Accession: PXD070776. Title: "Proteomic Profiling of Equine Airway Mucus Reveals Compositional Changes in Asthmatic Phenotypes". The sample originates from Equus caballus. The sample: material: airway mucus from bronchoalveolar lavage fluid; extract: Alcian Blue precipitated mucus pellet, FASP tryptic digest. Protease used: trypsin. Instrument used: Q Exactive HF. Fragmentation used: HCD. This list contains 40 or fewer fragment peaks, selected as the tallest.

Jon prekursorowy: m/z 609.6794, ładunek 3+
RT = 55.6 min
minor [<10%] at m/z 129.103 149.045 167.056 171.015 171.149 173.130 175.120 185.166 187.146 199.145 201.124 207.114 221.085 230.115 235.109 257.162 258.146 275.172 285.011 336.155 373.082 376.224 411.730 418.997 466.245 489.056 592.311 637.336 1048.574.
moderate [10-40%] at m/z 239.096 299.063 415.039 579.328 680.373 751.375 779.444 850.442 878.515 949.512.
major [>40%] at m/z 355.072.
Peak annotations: y_1 +R (175.120), y_3 +QY (466.245), y_4 +I (579.328), y_5 +T (680.373), y_6 +V (779.444), y_7 +V (878.515), b_6 (637.336), b_7 +N (751.375), b_8 +V (850.442), b_9 +V (949.512), b_10 +V (1048.574), a_2 (185.166)
Call: VLSAHENVVVVTIQYR
ID confidence: 0.99
Mods: none
Molecular formula: C82H135N23O24
Monoisotopic mass: 1826.0050 Da
Precursor mass error: +6.2 ppm
Share of listed intensity explained: 37%
Protein match: Carboxylic ester hydrolase (LOC100050685, A0A9L0SFT5)
Species: Equus caballus
Precursor neutral mass: 1826.016 Da